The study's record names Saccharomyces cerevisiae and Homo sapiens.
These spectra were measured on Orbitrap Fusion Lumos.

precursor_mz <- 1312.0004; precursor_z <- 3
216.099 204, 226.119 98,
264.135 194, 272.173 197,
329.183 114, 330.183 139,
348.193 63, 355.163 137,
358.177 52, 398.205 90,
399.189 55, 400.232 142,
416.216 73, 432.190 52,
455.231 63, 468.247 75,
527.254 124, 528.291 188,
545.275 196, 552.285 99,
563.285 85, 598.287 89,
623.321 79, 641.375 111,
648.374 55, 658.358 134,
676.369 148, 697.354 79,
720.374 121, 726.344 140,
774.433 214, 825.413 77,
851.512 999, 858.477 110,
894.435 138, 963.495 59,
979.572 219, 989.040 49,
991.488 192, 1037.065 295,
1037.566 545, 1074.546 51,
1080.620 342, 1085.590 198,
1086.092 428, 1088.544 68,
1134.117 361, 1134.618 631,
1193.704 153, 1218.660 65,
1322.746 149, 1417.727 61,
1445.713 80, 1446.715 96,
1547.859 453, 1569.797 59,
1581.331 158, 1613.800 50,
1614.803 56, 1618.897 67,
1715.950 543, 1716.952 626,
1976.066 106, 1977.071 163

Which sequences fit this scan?
#1 SQLSFLPTEAQAQVS(ph)PPPPYPAPQELTQPLLQQPR - 90%
#2 SQLSFLPT(ph)EAQAQVSPPPPYPAPQELTQPLLQQPR - 5%
The peaks do not settle the modification site.

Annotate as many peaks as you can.
216.10 [b2] | 226.12 [PQ internal] | 272.17 [y2] | 329.18 [b3] | 330.18 [LSF-H2O internal] | 348.19 [LSF internal] | 355.16 [PQE internal] | 358.18 [PPY internal] | 398.21 [b4-H2O] | 399.19 [b4-NH3] | 400.23 [y3] | 416.22 [b4] | 455.23 [PPPY internal] | 468.25 [PQEL internal] | 527.25 [PTEAQ internal] | 528.29 [y4] | 545.28 [b5-H2O] | 552.29 [PPPPY internal] | 563.29 [b5] | 598.29 [PTEAQA internal] | 623.32 [PPPYPA internal] | 641.38 [y5] | 648.37 [a6] | 658.36 [b6-H2O] | 676.37 [b6] | 697.35 [PQELTQ internal] | 774.43 [y13^2] | 851.51 [y7] | 858.48 [y15^2] | 979.57 [y8] | 1037.07 [y18^2] | 1037.57 [y18^2 M+1] | 1074.55 [b10] | 1080.62 [y9] | 1085.59 [y19^2] | 1086.09 [y19^2 M+1] | 1134.12 [y20^2] | 1134.62 [y20^2 M+1] | 1193.70 [y10] | 1322.75 [y11] | 1547.86 [y13] | 1569.80 [b15-H3PO4] | 1618.90 [y14] | 1715.95 [y15] | 1716.95 [y15 M+1] | 1976.07 [y17] | 1977.07 [y17 M+1]

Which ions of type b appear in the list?
b2, b3, b4, b5, b6 and b10.

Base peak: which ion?
The peak at m/z 851.512 comes from y7, that is, the last 7 residues (PLLQQPR), charge 1+.

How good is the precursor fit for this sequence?
The calculated value is m/z 1311.9977, and the resulting error is +2.0 ppm.

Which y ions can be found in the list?
y2, y3, y4, y5, y7, y8, y9, y10, y11, y13, y14, y15, y17, y18, y19 and y20.